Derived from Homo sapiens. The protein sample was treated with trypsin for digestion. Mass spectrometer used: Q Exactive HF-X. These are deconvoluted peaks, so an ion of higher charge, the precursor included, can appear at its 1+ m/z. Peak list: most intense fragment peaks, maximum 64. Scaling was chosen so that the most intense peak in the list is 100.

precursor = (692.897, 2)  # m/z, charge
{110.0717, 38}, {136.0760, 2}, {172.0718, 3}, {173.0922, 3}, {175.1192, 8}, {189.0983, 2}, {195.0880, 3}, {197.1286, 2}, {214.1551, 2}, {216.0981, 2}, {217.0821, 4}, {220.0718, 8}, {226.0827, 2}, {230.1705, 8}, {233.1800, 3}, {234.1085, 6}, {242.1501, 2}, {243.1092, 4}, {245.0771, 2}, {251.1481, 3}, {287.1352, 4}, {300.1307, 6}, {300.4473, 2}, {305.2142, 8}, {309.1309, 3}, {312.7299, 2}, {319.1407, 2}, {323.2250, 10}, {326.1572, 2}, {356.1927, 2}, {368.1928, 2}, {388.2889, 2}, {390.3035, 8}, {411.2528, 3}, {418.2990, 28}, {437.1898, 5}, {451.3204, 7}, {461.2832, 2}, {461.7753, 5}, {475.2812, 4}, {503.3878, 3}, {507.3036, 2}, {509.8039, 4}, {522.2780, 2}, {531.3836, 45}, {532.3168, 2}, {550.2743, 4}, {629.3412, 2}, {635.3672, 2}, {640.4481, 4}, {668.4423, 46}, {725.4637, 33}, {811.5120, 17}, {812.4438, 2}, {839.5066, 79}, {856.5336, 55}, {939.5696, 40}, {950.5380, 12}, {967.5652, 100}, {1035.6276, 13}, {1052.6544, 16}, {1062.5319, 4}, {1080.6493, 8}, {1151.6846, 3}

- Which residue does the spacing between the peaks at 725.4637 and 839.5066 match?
  The residue matching the gap of 114.0429 is asparagine (N), residue mass 114.0429.

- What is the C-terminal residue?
  Asparagine, N.

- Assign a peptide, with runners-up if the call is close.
  1. (tmtpro)-IIHGNQIATN 99%

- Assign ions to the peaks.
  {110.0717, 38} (imm. H), {136.0760, 2} (?), {172.0718, 3} (internal GN), {173.0922, 3} (internal AT), {175.1192, 8} (?), {189.0983, 2} (?), {195.0880, 3} (internal HG), {197.1286, 2} (?), {214.1551, 2} (internal QI-CO), {216.0981, 2} (y2-H2O), {217.0821, 4} (y2-NH3), {220.0718, 8} (?), {226.0827, 2} (?), {230.1705, 8} (?), {233.1800, 3} (?), {234.1085, 6} (y2), {242.1501, 2} (internal QI), {243.1092, 4} (internal NQ), {245.0771, 2} (?), {251.1481, 3} (internal IH), {287.1352, 4} (y3-H2O), {300.1307, 6} (internal GNQ), {300.4473, 2} (?), {305.2142, 8} (intact tag), {309.1309, 3} (internal HGN), {312.7299, 2} (?), {319.1407, 2} (?), {323.2250, 10} (?), {326.1572, 2} (?), {356.1927, 2} (internal NQI), {368.1928, 2} (?), {388.2889, 2} (?), {390.3035, 8} (a1), {411.2528, 3} (b5-H2O(2+)), {418.2990, 28} (b1), {437.1898, 5} (internal HGNQ), {451.3204, 7} (?), {461.2832, 2} (?), {461.7753, 5} (?), {475.2812, 4} (b6-H2O(2+)), {503.3878, 3} (a2), {507.3036, 2} (?), {509.8039, 4} (?), {522.2780, 2} (?), {531.3836, 45} (b2), {532.3168, 2} (b7-NH3(2+)), {550.2743, 4} (?), {629.3412, 2} (?), {635.3672, 2} (?), {640.4481, 4} (a3), {668.4423, 46} (b3), {725.4637, 33} (b4), {811.5120, 17} (a5), {812.4438, 2} (?), {839.5066, 79} (b5), {856.5336, 55} (?), {939.5696, 40} (a6), {950.5380, 12} (b6-NH3), {967.5652, 100} (b6), {1035.6276, 13} (?), {1052.6544, 16} (a7), {1062.5319, 4} (?), {1080.6493, 8} (b7), {1151.6846, 3} (b8)

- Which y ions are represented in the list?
  y2.

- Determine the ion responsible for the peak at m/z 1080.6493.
  m/z 1080.6493: b7, the first 7 residues (IIHGNQI), charge 1+.

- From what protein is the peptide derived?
  Periostin (POSTN, Q15063), residues 211 to 220.

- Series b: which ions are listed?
  b1, b2, b3, b4, b5, b6, b7 and b8.